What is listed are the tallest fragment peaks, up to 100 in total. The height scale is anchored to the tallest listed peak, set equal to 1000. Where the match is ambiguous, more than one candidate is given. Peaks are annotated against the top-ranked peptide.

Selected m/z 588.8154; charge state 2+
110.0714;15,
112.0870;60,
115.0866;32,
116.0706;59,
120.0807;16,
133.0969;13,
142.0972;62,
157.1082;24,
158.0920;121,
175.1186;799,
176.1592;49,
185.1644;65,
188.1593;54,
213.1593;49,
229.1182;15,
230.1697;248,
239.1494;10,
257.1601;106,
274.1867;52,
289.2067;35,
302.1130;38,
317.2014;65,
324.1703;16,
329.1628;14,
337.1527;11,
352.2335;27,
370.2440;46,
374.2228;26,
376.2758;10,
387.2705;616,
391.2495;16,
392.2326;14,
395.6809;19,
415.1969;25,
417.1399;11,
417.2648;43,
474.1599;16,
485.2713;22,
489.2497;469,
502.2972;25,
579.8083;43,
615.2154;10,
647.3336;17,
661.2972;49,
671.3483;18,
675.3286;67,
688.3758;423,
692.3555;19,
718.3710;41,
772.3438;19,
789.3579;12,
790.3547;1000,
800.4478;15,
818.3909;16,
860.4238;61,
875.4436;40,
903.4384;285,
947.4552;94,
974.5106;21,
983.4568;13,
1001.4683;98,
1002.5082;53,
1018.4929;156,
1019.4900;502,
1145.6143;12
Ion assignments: 175.1186 = y1; 274.1867 = y2; 387.2705 = y3; 502.2972 = y4; 688.3758 = y5; 860.4238 = y7; 317.2014 = b1; 374.2228 = b2; 489.2497 = b3; 675.3286 = b4; 790.3547 = b5; 903.4384 = b6; 1002.5082 = b7; 157.1082 = y1-H2O; 158.0920 = y1-NH3; 257.1601 = y2-NH3; 370.2440 = y3-NH3; 485.2713 = y4-NH3; 671.3483 = y5-NH3; 772.3438 = b5-H2O; 289.2067 = a1; 647.3336 = a4; 875.4436 = a6; 974.5106 = a7; 579.8083 = parent-H2O^2; 185.1644 = internal LV-CO; 213.1593 = internal LV; 229.1182 = internal DL; 302.1130 = internal DW; 415.1969 = internal WDL; 417.1399 = internal DWD; 474.1599 = internal GDWD; 112.0870 = imm R-NH3; 230.1697 = whole tag
Sequence: (+229.16)-SGDWDLVR
Estimated confidence: 0.99
Could also be: nothing close
Modified residues: a TMT 6/10/11-plex tag on the N-terminus
Molecular formula: C49[13C]4H82N13[15N]O16
Calculated mass: 1175.6138 Da
Intensity explained: 77%
Measured neutral mass: 1175.616 Da
Residues the ladder does not order: none

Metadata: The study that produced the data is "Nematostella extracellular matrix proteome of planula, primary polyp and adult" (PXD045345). The sample material stems from Nematostella vectensis. Recorded for this sample: material: decellularized mesoglea (extracellular matrix). Cleaved with trypsin. Mass spectrometer used: Q Exactive.